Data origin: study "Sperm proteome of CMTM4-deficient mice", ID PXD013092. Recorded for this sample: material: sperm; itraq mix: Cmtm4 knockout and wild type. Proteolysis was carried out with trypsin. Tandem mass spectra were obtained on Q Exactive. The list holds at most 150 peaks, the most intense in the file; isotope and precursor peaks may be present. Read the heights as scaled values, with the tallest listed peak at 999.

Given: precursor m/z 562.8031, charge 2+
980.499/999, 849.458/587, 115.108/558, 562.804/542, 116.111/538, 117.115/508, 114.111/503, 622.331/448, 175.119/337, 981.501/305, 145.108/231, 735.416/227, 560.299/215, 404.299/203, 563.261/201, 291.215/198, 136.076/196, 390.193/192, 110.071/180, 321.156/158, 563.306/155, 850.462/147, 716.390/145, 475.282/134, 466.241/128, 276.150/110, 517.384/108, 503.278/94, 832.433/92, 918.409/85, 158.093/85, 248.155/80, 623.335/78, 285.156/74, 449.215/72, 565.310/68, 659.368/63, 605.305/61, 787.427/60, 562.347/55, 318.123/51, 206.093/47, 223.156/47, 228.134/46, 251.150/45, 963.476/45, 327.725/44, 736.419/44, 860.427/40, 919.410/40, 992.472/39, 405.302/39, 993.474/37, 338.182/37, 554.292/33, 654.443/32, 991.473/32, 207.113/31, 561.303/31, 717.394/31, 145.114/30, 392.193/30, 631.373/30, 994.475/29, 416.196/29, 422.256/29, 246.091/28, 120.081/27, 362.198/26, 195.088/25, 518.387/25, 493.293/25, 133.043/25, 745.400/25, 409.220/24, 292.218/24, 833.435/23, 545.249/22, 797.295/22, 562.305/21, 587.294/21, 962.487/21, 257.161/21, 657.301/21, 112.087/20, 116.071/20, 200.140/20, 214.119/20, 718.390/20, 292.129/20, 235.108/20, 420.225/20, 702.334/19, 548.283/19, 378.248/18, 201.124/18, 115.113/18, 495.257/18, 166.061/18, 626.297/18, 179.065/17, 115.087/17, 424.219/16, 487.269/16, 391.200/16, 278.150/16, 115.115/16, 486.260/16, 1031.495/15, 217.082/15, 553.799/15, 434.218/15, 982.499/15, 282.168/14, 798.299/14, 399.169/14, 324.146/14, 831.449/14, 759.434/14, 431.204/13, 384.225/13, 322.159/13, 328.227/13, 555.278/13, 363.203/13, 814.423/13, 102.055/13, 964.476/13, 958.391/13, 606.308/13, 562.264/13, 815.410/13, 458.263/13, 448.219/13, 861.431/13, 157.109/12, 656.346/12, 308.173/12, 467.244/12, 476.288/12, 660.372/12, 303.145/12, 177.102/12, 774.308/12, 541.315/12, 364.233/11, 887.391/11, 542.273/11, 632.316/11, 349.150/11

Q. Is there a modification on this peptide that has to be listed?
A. Yes. On the peptide: an iTRAQ 4-plex tag on the N-terminus.

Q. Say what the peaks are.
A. imm(R-NH3) = 112.087, reporter = 114.111, reporter = 115.108, reporter = 115.113, reporter = 115.115, reporter = 116.111, reporter = 117.115, imm(Y) = 136.076, tag ion = 145.108, y(1)-H2O = 157.109, y(1)-NH3 = 158.093, y(1) = 175.119, internal-NL-CO = 200.140, internal-AY-CO = 207.113, internal-GVG = 214.119, internal-NL = 228.134, internal-AY = 235.108, a(1) = 248.155, b(1) = 276.150, internal-NLG = 285.156, internal-GAY = 292.129, y(2)-NH3 = 321.156, y(2)-NH3 13C = 322.159, y(2) = 338.182, a(2) = 362.198, a(2) 13C = 363.203, internal-NLGV = 384.225, b(2) = 390.193, internal-VGAY = 391.200, y(3)-NH3 = 392.193, y(3) = 409.220, y(4)-NH3 = 449.215, y(4) = 466.241, y(4) 13C = 467.244, a(3) = 475.282, a(3) 13C = 476.288, b(3) = 503.278, y(5)-NH3 = 548.283, prec-H2O 2+ = 553.799, prec-NH3 2+ = 554.292, b(4) = 560.299, b(4) 13C = 561.303, b(4) 13C2 = 562.305, prec 2+ = 562.804, prec 2+ 13C = 563.306, y(5) = 565.310, y(6)-NH3 = 605.305, y(6)-NH3 13C = 606.308, y(6) = 622.331, y(6) 13C = 623.335, a(5) = 631.373, b(5) = 659.368, b(5) 13C = 660.372, b(6) = 716.390, b(6) 13C = 717.394, y(7) = 735.416, y(7) 13C = 736.419, a(7) = 759.434, b(7) = 787.427, y(8)-NH3 = 832.433, y(8)-NH3 13C = 833.435, y(8) = 849.458, y(8) 13C = 850.462

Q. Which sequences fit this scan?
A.
1. [iTRAQ4plex]-MNLGVGAYR (almost certain)

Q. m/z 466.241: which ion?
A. The annotation at m/z 466.241 is y(4), which stands for the last 4 residues (GAYR), charge 1+.

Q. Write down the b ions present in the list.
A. b1, b2, b3, b4, b5, b6 and b7.